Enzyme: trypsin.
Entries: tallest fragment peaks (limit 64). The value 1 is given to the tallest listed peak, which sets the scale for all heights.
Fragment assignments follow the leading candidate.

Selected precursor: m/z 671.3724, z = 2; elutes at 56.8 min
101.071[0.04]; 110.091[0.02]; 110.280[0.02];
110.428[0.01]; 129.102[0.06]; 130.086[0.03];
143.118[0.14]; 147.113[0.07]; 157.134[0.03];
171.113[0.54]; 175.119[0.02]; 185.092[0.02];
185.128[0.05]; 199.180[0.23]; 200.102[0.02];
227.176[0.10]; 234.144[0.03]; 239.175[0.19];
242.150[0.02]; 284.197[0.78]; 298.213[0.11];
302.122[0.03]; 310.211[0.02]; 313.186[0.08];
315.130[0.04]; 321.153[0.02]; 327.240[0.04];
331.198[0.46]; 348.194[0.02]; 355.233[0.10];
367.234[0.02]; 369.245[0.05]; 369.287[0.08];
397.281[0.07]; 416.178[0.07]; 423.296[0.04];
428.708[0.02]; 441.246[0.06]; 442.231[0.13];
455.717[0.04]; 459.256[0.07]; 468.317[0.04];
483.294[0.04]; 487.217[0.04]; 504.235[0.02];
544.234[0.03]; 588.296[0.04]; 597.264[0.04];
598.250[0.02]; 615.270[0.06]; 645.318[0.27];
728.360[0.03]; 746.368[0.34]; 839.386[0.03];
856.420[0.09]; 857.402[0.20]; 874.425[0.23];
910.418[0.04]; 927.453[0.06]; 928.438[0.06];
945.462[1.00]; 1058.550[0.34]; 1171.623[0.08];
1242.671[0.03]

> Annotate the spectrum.
147.11: y1 +K, 234.14: y2 +S, 331.20: y3 +P, 459.26: y4 +Q, 588.30: y5 +E, 645.32: y6 +G, 746.37: y7 +T, 874.43: y8 +Q, 945.46: y9 +A, 1058.55: y10 +I, 1171.62: y11 +L, 1242.67: y12 +A, 171.11: b2 +VA, 284.20: b3 +L, 397.28: b4 +I, 468.32: b5 +A, 129.10: y1-H2O, 130.09: y1-NH3, 313.19: y3-H2O, 441.25: y4-H2O, 442.23: y4-NH3, 728.36: y7-H2O, 856.42: y8-H2O, 857.40: y8-NH3, 428.71: y8-H2O++, 927.45: y9-H2O, 928.44: y9-NH3, 143.12: a2, 369.29: a4, 157.13: AL-CO internal, 185.09: PS internal, 185.13: AL internal, 199.18: LI-CO internal, 200.10: AQ internal, 227.18: LI internal, 298.21: ALI internal, 315.13: GEQ internal, 416.18: QTGE internal, 101.07: immonium Q

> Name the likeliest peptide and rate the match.
1. VALIAQTGEQPSK (very high)

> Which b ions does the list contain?
b2, b3, b4 and b5.

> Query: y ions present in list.
y1, y2, y3, y4, y5, y6, y7, y8, y9, y10, y11 and y12.

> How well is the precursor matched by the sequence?
Expected m/z 671.3723; deviation +0.2 ppm.

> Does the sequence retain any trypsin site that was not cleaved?
The peptide contains none.